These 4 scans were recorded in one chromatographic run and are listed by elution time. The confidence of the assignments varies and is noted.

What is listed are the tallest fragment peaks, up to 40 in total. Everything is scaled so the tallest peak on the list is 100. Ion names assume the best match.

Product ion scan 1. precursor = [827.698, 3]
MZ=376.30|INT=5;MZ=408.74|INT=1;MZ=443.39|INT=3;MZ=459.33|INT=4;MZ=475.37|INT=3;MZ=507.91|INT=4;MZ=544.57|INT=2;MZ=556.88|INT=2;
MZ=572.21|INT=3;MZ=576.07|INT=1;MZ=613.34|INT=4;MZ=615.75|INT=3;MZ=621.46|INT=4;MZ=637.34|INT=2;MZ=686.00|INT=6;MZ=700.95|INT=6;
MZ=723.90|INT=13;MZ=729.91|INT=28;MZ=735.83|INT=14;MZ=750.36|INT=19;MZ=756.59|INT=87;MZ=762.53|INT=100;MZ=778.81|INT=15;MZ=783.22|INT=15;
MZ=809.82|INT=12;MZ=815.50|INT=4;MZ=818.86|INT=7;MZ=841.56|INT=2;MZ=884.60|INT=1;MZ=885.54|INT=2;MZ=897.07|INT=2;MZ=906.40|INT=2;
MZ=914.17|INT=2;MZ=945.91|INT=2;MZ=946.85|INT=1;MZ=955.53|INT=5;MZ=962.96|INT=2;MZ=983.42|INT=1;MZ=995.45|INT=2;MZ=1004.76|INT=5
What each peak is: 376.30 -> y1 +K[TMT6plex], 475.37 -> y2 +V, 459.33 -> b2 +[TMT6plex]-ND, 1004.76 -> b13-H3PO4(2+)
Assignment: [TMT6plex]-NDK[TMT6plex]S[Phospho]EEEQSSS[Phospho]S[Phospho]VK[TMT6plex]
ID confidence: 25%
Alternatives: [TMT6plex]-NDK[TMT6plex]S[Phospho]EEEQSS[Phospho]SS[Phospho]VK[TMT6plex] (20%); [TMT6plex]-NDK[TMT6plex]S[Phospho]EEEQSS[Phospho]S[Phospho]SVK[TMT6plex] (15%); [TMT6plex]-NDK[TMT6plex]S[Phospho]EEEQS[Phospho]SS[Phospho]SVK[TMT6plex] (10%)
The doubt is over which residue is modified.

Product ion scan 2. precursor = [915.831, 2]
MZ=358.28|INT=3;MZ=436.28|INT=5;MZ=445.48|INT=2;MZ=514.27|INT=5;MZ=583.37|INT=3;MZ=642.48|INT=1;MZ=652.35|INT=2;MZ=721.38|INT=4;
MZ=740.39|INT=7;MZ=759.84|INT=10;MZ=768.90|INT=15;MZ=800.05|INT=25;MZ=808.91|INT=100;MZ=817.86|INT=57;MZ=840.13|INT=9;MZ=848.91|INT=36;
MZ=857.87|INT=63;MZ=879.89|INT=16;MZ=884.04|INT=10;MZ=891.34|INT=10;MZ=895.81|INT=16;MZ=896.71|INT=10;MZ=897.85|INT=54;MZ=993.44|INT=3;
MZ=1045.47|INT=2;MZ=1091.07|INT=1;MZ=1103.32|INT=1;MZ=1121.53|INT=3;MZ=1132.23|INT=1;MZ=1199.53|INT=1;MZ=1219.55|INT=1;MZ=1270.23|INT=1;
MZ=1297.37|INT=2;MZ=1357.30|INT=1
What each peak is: 436.28 -> y4, 583.37 -> y5 +F, 358.28 -> b1 +[TMT6plex]-Q, 740.39 -> b5, 993.44 -> y9-H3PO4, 1121.53 -> y11-H3PO4, 514.27 -> b3-H3PO4, 642.48 -> b5-H3PO4, 1297.37 -> b10-H3PO4
Assignment: [TMT6plex]-QSS[Phospho]GASS[Phospho]SS[Phospho]FSSSR
ID confidence: 20%
Alternatives: [TMT6plex]-QSS[Phospho]GAS[Phospho]SSS[Phospho]FSSSR (15%); [TMT6plex]-QSS[Phospho]GAS[Phospho]SS[Phospho]SFSSSR (10%); [TMT6plex]-QSS[Phospho]GASS[Phospho]S[Phospho]SFSSSR (10%)
The doubt is over which residue is modified.

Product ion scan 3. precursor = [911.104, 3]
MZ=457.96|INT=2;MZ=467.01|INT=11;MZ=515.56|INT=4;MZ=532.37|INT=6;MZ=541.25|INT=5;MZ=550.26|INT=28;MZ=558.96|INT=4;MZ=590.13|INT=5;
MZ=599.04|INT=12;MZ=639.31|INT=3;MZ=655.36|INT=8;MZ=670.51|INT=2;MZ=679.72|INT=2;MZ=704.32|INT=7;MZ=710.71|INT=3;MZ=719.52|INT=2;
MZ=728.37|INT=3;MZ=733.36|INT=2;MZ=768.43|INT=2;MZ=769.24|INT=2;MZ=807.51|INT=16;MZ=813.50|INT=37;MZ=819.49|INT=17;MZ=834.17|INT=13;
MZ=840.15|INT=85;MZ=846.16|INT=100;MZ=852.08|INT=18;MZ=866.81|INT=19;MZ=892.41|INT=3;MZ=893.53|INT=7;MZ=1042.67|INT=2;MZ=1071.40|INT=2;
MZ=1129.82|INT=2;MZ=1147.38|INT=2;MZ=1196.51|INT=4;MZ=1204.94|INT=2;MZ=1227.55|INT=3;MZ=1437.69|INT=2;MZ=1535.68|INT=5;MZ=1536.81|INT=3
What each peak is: 532.37 -> y2 +RK[TMT6plex], 467.01 -> y6(2+), 1196.51 -> y8 +PS[Phospho], 599.04 -> y8(2+), 655.36 -> y9(2+) +I, 704.32 -> y10(2+) +P, 1535.68 -> b9, 846.16 -> y13-H3PO4(2+), 1227.55 -> b7-H3PO4, 1437.69 -> b9-H3PO4, 719.52 -> b9-H3PO4(2+), 550.26 -> y7(2+) or y8-H3PO4(2+), 1536.81 -> b9 iso1
Assignment: [TMT6plex]-TS[Phospho]SK[TMT6plex]ESS[Phospho]PIPS[Phospho]PTSDRK[TMT6plex]
ID confidence: 20%
Alternatives: [TMT6plex]-TSS[Phospho]K[TMT6plex]ESS[Phospho]PIPS[Phospho]PTSDRK[TMT6plex] (20%); [TMT6plex]-T[Phospho]SSK[TMT6plex]ESS[Phospho]PIPS[Phospho]PTSDRK[TMT6plex] (10%); [TMT6plex]-TSSK[TMT6plex]ES[Phospho]S[Phospho]PIPS[Phospho]PTSDRK[TMT6plex] (10%)
The doubt is over which residue is modified.

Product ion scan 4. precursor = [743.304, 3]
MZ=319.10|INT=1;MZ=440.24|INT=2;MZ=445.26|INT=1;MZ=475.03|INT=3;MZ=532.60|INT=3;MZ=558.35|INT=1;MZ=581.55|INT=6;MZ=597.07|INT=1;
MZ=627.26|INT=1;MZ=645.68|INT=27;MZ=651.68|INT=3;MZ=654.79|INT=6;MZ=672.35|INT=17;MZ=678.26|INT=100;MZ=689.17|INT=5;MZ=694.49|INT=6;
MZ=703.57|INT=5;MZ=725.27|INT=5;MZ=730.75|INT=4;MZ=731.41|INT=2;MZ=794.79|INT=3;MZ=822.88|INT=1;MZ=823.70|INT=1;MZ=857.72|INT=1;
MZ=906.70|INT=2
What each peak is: 645.68 -> b6(2+), 703.57 -> b7(2+) +D, 445.26 -> y5-H3PO4, 725.27 -> y7-H3PO4, 730.75 -> y12-H2O(2+), 475.03 -> b4-H3PO4(2+), 532.60 -> b5-H3PO4(2+), 654.79 -> b7-H3PO4(2+), 694.49 -> b7-H2O(2+), 794.79 -> b9-H3PO4(2+), 906.70 -> b11-H3PO4(2+)
Assignment: [TMT6plex]-K[TMT6plex]YES[Phospho]DEDS[Phospho]LGS[Phospho]SGR
ID confidence: 75%
Alternatives: [TMT6plex]-K[TMT6plex]YES[Phospho]DEDS[Phospho]LGSS[Phospho]GR (15%)
The doubt is over which residue is modified.
From protein: Eukaryotic elongation factor 2 kinase (EEF2K, O00418)

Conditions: The sample is from Homo sapiens. The study asks which protein expression and phosphorylation changes follow microtubule depolymerization by vincristine in G1-phase primary acute lymphoblastic leukemia cells. Elutriated G1 cells were treated with vehicle or vincristine for 12 h, with or without palbociclib pretreatment to block death induction, in biological triplicate and measured by TMT-multiplexed phosphoproteomics and total proteomics. Recorded for this sample: strain: ALL-5 primary acute lymphoblastic leukemia cells; material: cells (G1 phase, elutriated); health: acute lymphoblastic leukemia; medium: Iscove's Modified Dulbecco's Medium with supplements; extract: phosphopeptide enriched (TiO2 and Fe-NTA). enzyme=trypsin. What were the spectra measured on? Orbitrap Fusion Lumos. Fragment masses are of low resolution, good to about 0.5 m/z.